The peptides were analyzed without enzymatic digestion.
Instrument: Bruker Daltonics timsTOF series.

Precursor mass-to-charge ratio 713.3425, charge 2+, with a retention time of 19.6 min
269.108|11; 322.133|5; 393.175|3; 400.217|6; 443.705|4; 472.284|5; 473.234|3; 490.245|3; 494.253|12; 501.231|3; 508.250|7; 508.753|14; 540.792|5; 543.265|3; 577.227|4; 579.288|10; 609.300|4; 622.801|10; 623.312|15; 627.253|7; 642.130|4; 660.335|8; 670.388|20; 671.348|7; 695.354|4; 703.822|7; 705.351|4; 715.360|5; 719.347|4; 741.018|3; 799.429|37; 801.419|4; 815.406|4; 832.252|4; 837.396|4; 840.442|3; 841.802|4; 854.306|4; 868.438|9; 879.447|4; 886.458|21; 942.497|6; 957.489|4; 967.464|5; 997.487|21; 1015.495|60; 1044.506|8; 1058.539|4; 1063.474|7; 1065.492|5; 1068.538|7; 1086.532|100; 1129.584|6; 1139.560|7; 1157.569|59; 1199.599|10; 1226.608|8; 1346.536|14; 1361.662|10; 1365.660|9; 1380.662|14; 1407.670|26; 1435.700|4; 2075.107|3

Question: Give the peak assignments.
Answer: 269.108 [y2] | 322.133 [y3-H2O] | 393.175 [y4-H2O] | 400.217 [b7++] | 508.250 [b9++] | 579.288 [b11++] | 622.801 [b12++] | 627.253 [y6] | 670.388 [b6] | 799.429 [b7] | 868.438 [b8-H2O] | 886.458 [b8] | 997.487 [b9-H2O] | 1015.495 [b9] | 1058.539 [a10] | 1068.538 [b10-H2O] | 1086.532 [b10] | 1129.584 [a11] | 1139.560 [b11-H2O] | 1157.569 [b11] | 1226.608 [b12-H2O]

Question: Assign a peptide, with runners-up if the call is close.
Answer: AELRTVESEAASY
Confidence: very high
Could also be: n/a